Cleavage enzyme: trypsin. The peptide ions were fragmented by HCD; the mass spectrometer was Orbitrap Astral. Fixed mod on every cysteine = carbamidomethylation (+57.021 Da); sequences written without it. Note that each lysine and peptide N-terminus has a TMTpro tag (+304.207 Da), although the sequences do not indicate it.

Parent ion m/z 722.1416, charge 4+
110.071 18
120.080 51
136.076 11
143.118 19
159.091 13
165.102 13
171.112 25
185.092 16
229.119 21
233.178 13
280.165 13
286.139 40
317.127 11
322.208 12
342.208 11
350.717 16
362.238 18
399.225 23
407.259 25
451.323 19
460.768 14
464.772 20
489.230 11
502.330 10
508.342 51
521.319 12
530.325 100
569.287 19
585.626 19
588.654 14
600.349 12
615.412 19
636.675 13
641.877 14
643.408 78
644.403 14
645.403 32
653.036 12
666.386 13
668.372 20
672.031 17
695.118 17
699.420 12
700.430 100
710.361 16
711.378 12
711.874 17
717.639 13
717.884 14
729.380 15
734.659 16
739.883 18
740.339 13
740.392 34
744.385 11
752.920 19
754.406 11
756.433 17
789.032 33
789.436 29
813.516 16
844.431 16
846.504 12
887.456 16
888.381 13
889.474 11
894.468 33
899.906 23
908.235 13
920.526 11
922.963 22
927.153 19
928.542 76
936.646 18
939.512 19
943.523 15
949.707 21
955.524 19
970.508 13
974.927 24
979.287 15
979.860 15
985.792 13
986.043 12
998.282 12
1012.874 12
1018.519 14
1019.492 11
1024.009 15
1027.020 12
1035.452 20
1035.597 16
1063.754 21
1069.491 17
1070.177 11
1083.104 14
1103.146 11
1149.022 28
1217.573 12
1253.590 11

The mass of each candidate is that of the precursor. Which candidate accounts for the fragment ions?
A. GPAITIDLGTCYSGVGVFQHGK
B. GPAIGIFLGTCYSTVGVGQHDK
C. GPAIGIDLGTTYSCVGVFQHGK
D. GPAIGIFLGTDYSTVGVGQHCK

The answer is C, GPAIGIDLGTTYSCVGVFQHGK. Matched b and y ions by option: 8 for A, 7 for B, 16 for C and 7 for D.

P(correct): 99%
Assigned peaks: 451.323 (y1) | 508.342 (y2) | 645.403 (y3) | 920.526 (y5) | 460.768 (y5²⁺) | 668.372 (y9²⁺) | 711.874 (y10²⁺) | 894.468 (y13²⁺) | 922.963 (y14²⁺) | 729.380 (y17³⁺) | 362.238 (b1) | 530.325 (b3) | 643.408 (b4) | 700.430 (b5) | 813.516 (b6) | 928.542 (b7) | 756.433 (y4-NH3) | 970.508 (y15-H2O²⁺) | 502.330 (a3) | 615.412 (a4) | 717.639 (prec-H2O⁴⁺) | 717.884 (prec-NH3⁴⁺) | 286.139 (internal GID) | 317.127 (internal CVG) | 399.225 (internal IGID) | 110.071 (imm(H)) | 120.080 (imm(F)) | 136.076 (imm(Y))